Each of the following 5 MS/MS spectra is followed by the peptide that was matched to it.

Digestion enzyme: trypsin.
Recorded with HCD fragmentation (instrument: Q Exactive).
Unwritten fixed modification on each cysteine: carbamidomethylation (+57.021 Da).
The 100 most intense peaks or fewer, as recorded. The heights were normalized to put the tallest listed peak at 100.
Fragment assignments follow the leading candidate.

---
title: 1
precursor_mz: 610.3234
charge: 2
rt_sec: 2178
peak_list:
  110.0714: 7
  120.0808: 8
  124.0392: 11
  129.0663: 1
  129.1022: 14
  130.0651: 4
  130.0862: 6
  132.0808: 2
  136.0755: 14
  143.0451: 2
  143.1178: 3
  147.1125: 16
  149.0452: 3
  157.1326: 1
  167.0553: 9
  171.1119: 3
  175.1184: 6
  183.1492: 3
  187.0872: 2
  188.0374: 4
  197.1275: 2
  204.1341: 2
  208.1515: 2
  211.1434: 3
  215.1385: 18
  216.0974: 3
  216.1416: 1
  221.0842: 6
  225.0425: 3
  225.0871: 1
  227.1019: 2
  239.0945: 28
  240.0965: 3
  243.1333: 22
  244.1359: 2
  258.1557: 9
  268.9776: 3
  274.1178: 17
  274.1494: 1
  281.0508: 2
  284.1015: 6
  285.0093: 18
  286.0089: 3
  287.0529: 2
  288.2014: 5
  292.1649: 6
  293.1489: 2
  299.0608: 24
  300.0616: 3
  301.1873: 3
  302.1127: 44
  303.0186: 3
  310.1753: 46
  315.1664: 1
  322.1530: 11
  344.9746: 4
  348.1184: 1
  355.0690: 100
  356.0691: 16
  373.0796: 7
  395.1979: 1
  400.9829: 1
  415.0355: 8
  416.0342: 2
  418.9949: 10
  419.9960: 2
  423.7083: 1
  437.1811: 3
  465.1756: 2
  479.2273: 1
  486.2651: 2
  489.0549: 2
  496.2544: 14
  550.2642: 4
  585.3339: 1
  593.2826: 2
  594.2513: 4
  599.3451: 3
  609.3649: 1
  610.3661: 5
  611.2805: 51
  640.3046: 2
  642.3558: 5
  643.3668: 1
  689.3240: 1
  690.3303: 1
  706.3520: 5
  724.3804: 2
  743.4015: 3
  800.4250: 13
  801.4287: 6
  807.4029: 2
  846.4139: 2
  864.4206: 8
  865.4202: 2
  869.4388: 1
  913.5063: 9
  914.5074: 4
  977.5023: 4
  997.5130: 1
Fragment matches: 175.1184 y1, 322.1530 y2, 437.1811 y3, 550.2642 y4, 706.3520 y6, 807.4029 y7, 864.4206 y8, 977.5023 y9, 243.1333 b2, 258.1557 y2-CH4SO, 486.2651 y4-CH4SO, 585.3339 y5-CH4SO, 642.3558 y6-CH4SO, 689.3240 y6-NH3, 743.4015 y7-CH4SO, 395.1979 y7-H2O 2+, 800.4250 y8-CH4SO, 846.4139 y8-H2O, 423.7083 y8-H2O 2+, 913.5063 y9-CH4SO, 215.1385 a2, 216.1416 a2 isotope, 244.1359 b2 isotope, 801.4287 y8-CH4SO isotope, 865.4202 y8 isotope, 914.5074 y9-CH4SO isotope
Candidate: IEIGTGVIDM(+15.99)R (0.90)

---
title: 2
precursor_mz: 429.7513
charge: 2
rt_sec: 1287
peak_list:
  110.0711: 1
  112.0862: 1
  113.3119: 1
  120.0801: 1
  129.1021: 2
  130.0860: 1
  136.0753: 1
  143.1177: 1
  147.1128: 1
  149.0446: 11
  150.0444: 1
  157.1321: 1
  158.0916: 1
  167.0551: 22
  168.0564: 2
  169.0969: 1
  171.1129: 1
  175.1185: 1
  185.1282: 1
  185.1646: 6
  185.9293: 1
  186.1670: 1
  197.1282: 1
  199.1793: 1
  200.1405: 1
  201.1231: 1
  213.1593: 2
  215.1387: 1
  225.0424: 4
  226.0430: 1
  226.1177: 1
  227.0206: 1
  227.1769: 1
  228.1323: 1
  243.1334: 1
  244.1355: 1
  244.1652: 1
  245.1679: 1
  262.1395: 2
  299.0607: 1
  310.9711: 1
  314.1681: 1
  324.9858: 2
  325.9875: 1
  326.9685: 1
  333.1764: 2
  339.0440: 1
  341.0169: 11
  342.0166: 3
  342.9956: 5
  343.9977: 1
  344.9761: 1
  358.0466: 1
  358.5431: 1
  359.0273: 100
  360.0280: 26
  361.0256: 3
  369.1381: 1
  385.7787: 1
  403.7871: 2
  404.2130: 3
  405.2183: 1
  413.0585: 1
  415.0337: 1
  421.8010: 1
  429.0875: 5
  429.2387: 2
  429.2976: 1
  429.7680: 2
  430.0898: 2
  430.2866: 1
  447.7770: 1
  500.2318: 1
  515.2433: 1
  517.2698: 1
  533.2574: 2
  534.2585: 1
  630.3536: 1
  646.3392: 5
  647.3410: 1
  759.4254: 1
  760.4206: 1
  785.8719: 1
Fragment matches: 147.1128 y1, 262.1395 y2, 333.1764 y3, 404.2130 y4, 533.2574 y5, 646.3392 y6, 759.4254 y7, 213.1593 b2, 129.1021 y1-H2O, 130.0860 y1-NH3, 515.2433 y5-H2O, 185.1646 a2, 186.1670 a2 isotope, 405.2183 y4 isotope, 534.2585 y5 isotope, 647.3410 y6 isotope
Candidate: VLLEAADK (0.90)

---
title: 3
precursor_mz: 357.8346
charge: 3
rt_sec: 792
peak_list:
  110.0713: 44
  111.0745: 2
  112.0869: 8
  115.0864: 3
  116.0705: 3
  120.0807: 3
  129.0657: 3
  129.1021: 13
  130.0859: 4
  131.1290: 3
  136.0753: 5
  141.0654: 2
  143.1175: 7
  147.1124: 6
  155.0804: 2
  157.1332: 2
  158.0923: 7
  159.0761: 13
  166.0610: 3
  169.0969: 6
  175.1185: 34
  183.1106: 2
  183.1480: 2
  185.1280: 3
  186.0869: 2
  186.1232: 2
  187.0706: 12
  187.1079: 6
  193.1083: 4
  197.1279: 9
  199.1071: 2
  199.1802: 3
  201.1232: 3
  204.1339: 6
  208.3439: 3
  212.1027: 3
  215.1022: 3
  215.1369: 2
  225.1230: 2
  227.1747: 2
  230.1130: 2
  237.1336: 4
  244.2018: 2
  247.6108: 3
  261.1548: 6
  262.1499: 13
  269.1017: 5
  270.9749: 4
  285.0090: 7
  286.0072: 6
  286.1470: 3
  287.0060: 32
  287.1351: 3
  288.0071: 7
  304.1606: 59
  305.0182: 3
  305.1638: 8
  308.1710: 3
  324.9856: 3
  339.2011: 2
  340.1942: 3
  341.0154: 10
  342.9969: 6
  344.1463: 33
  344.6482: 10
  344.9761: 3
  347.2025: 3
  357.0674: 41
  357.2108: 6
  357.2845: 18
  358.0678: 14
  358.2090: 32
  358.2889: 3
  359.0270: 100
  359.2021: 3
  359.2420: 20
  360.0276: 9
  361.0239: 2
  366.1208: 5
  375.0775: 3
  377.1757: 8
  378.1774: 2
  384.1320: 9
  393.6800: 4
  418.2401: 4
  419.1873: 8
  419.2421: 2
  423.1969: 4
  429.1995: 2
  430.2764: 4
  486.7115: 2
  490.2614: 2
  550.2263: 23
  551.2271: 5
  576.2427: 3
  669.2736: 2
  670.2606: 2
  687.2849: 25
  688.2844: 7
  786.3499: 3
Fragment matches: 175.1185 y1, 304.1606 y2, 419.1873 y3, 550.2263 y4, 687.2849 y5, 344.1463 y5 2+, 786.3499 y6, 393.6800 y6 2+, 429.1995 y7 2+, 486.7115 y8 2+, 215.1022 b2, 158.0923 y1-NH3, 286.1470 y2-H2O, 287.1351 y2-NH3, 669.2736 y5-H2O, 670.2606 y5-NH3, 187.1079 a2, 159.0761 int. DA-CO, 187.0706 int. DA, 237.1336 int. VH, 308.1710 int. AVH, 384.1320 int. HMD, 423.1969 int. DAVH, 110.0713 immonium H, 112.0869 immonium R-NH3, 111.0745 immonium H isotope, 305.1638 y2 isotope, 344.6482 y5 2+ isotope, 551.2271 y4 isotope, 688.2844 y5 isotope
Candidate: VDAVHMDER (0.99)

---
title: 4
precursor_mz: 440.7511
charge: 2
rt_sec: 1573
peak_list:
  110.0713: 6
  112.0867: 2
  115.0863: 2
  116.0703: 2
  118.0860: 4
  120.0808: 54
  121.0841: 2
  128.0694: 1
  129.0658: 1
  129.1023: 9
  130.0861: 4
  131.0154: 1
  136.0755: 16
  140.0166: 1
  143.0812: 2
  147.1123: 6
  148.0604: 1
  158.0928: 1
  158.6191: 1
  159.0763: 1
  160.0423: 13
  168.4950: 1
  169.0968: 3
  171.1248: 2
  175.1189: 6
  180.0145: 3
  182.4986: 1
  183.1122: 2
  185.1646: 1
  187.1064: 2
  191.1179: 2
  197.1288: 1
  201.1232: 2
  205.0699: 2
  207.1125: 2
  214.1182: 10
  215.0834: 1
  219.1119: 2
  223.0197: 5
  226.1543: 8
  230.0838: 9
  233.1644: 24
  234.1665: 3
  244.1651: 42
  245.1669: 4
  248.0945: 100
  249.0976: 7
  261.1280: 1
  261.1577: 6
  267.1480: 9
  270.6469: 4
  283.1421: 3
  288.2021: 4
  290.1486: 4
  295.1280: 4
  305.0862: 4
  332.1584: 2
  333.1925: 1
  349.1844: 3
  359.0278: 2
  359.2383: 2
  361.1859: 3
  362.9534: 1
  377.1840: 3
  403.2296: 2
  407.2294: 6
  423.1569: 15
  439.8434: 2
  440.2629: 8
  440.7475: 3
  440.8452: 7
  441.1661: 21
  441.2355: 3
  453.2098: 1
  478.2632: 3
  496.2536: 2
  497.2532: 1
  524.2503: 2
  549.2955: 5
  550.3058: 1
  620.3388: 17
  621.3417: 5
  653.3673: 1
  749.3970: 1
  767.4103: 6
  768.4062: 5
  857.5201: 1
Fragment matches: 147.1123 y1, 244.1651 y2, 407.2294 y3, 478.2632 y4, 549.2955 y5, 620.3388 y6, 767.4103 y7, 261.1577 b2, 403.2296 b4, 129.1023 y1-H2O, 130.0861 y1-NH3, 226.1543 y2-H2O, 233.1644 a2, 440.7475 p 2+, 214.1182 int. AAA, 290.1486 int. FAA, 332.1584 int. AYP, 361.1859 int. FAAA, 120.0808 immonium F, 136.0755 immonium Y, 121.0841 immonium F isotope, 234.1665 a2 isotope, 245.1669 y2 isotope, 621.3417 y6 isotope
Candidate: IFAAAYPK (0.99)

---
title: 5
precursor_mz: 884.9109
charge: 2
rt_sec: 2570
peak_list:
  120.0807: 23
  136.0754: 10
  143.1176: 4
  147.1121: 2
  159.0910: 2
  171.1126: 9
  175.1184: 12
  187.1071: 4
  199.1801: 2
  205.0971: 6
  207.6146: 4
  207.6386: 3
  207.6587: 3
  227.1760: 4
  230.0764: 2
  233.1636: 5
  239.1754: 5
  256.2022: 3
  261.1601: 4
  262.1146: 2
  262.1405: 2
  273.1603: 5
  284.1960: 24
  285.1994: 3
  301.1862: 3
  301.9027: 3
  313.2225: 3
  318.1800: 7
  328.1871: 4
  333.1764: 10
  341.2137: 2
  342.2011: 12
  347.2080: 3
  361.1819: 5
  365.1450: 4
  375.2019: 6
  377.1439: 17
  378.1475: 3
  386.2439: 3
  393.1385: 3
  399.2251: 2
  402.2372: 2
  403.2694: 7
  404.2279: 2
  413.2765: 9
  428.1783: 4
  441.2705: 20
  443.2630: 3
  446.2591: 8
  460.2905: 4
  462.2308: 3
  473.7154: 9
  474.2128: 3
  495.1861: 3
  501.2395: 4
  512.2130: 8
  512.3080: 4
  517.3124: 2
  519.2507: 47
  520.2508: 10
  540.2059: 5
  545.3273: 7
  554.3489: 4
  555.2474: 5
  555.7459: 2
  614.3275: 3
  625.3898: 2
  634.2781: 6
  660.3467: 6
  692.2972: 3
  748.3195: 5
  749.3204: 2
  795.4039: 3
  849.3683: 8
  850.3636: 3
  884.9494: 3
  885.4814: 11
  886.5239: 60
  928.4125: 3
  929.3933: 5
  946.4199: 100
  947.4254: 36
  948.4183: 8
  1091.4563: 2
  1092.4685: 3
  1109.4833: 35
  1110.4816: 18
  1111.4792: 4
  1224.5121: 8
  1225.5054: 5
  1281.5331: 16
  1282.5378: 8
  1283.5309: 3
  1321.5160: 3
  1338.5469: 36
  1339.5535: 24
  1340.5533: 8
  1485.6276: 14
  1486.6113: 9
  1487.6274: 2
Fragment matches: 175.1184 y1, 361.1819 y3, 462.2308 y4, 519.2507 y5, 634.2781 y6, 748.3195 y7, 849.3683 y8, 946.4199 y9, 473.7154 y9 2+, 1109.4833 y10, 555.2474 y10 2+, 1224.5121 y11, 1281.5331 y12, 1338.5469 y13, 1485.6276 y14, 171.1126 b2, 284.1960 b3, 501.2395 y5-H2O, 928.4125 y9-H2O, 929.3933 y9-NH3, 1092.4685 y10-NH3, 1321.5160 y13-NH3, 143.1176 a2, 256.2022 a3, 205.0971 int. FG, 230.0764 int. ND, 233.1636 int. IF-CO, 261.1601 int. IF, 318.1800 int. GIF, 375.2019 int. GIFG, 377.1439 int. FGGD, 393.1385 int. GGDY, 428.1783 int. PTND, 120.0807 immonium F, 136.0754 immonium Y, 285.1994 b3 isotope, 378.1475 int. FGGD isotope, 474.2128 y9 2+ isotope, 520.2508 y5 isotope, 555.7459 y10 2+ isotope, 749.3204 y7 isotope, 947.4254 y9 isotope, 1110.4816 y10 isotope, 1111.4792 y10 2nd isotope, 1225.5054 y11 isotope, 1282.5378 y12 isotope, 1283.5309 y12 2nd isotope, 1339.5535 y13 isotope, 1340.5533 y13 2nd isotope
Candidate: LGIFGGDYPTNDGTGER (0.99)